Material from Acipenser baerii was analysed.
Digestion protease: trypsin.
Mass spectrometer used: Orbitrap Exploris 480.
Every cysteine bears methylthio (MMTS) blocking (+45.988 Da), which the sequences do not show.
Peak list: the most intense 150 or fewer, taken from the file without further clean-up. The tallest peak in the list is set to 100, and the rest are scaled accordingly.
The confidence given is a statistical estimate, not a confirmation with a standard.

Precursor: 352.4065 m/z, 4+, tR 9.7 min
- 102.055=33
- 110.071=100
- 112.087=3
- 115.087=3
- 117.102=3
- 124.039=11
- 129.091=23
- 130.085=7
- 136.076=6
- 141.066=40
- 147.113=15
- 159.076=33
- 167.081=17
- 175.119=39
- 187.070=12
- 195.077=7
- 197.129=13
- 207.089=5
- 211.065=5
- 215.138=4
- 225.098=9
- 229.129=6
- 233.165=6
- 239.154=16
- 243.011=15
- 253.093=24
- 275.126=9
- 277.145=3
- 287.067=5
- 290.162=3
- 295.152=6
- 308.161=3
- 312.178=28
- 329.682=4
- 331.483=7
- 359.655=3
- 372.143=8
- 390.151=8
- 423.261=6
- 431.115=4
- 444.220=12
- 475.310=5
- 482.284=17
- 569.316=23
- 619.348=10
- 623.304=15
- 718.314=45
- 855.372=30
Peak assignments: 175.119: y1 +R; 312.178: y2 +H; 482.284: y4 +GL; 569.316: y5 +S; 718.314: y6 +C; 855.372: y7 +H; 331.483: y8^3+ +H; 187.070: b2 +GE; 295.152: y2-NH3; 159.076: a2; 225.098: DH-CO internal; 253.093: DH internal; 275.126: HH internal; 390.151: DHH internal; 431.115: HCSG internal; 102.055: imm(E); 110.071: imm(H); 112.087: imm(R-NH3)
Putative peptide: GEIDHHCSGLHR
Reliability: 0.99
PTMs: only the fixed ones
Mass error: -0.7 ppm
Bonds covered: 8 of 11
Precursor neutral mass: 1405.597 Da
Order not shown by the fragments: G1-E2, I3-D4, G9-L10